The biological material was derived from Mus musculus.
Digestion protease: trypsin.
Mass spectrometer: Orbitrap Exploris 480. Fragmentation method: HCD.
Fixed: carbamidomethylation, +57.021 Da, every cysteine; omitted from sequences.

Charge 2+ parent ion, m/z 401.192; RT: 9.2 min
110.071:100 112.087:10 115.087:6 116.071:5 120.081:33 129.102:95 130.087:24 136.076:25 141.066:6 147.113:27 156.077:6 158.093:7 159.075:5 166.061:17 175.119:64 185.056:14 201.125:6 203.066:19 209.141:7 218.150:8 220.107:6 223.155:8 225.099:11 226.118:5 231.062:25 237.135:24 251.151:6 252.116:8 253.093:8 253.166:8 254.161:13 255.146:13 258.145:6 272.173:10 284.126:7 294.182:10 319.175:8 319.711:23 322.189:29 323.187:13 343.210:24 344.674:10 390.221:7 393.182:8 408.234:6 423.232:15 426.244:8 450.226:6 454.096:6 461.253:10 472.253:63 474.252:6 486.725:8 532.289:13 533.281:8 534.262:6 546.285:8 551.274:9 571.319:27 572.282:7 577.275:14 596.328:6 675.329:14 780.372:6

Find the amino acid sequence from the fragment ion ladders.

The precursor sits at m/z 401.192 with charge 2+, so the neutral mass is 800.369 Da.

We read the y series from the C-terminus, starting from water plus a proton (19.018):
y1 175.119: +156.101 = R
y2 272.173: +97.054 = P
y3 343.210: +71.037 = A
y4 472.253: +129.043 = E
y5 571.319: +99.066 = V
From the final y ion to the full peptide (MH+): 230.06 = perhaps D + D

Sequence with mass gaps: <gap 230.06>VEAPR.

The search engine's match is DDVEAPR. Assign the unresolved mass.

The gap of 230.06 is DD, calculated 230.054.
Its calculated mass is 800.366 Da, and the precursor gives 800.369.

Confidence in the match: 0.98
Fragment ions:
m/z 112.087: imm R-NH3
m/z 158.093: y1-NH3
m/z 175.119: y1
m/z 203.066: a2
m/z 231.062: b2
m/z 254.161: y2-H2O
m/z 255.146: y2-NH3
m/z 272.173: y2
m/z 343.210: y3
m/z 472.253: y4
m/z 571.319: y5